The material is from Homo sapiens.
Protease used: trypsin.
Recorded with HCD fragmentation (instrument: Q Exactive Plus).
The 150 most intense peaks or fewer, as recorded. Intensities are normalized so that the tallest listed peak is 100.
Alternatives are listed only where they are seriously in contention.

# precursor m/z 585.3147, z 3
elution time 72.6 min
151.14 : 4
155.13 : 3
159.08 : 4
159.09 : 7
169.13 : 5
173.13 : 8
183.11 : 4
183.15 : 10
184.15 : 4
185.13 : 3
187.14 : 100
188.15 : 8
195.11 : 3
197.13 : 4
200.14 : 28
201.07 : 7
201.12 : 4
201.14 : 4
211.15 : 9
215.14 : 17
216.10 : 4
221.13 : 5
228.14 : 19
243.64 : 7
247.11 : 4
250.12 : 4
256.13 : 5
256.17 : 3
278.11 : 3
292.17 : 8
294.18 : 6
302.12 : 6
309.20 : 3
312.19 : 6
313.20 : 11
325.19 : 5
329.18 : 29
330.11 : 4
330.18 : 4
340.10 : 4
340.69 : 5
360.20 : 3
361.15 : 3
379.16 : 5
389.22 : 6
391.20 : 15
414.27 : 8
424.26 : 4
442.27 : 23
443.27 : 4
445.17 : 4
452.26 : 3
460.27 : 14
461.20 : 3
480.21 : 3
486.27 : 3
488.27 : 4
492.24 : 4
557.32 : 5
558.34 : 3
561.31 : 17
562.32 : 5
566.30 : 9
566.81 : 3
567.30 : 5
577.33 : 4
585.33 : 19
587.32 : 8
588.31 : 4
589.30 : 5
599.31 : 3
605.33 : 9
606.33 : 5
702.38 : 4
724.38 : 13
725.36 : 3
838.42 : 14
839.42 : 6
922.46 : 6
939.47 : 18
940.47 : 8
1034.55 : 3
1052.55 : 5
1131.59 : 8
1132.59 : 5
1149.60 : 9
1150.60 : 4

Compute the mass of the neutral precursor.
Mass (neutral) 1752.922 Da, computed as (m/z − 1.00728) × 3.

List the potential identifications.
1) TINLYPLTNYTFGTK[+8.0142] (confidence 0.99)

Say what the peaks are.
155.13	y1
159.08	int(GT)
183.15	int(PL-CO)
187.14	a2
188.15	a2+i
197.13	b2-H2O
200.14	int(IN-CO)
201.14	int(IN-CO)+i
211.15	int(PL)
215.14	b2
216.10	int(TN)
228.14	int(IN)
250.12	int(NY-CO)
256.17	y2
278.11	int(NY)
294.18	int(PLT-H2O)
312.19	int(PLT)
313.20	y3
329.18	b3
330.18	b3+i
361.15	int(TNY-H2O)
379.16	int(TNY)
391.20	int(NLY)
414.27	a4
424.26	b4-H2O
442.27	b4
443.27	b4+i
460.27	y4
480.21	int(TNYT)
492.24	int(LTNY)
561.31	y5
562.32	y5+i
566.30	y10-H2O²⁺
566.81	y10-H2O²⁺+i
587.32	b5-H2O
588.31	b5-NH3
605.33	b5
702.38	b6
724.38	y6
838.42	y7
922.46	y8-NH3
939.47	y8
940.47	y8+i
1034.55	y9-H2O
1052.55	y9
1131.59	y10-H2O
1132.59	y10-H2O+i
1149.60	y10
1150.60	y10+i

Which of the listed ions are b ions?
b2, b3, b4, b5 and b6.

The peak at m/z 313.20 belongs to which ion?
m/z 313.20 corresponds to y3, i.e. the last 3 residues (GTK), charge 1+.

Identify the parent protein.
Cleavage and polyadenylation specificity factor subunit 5 (NUDT21, O43809), residues 36 to 50.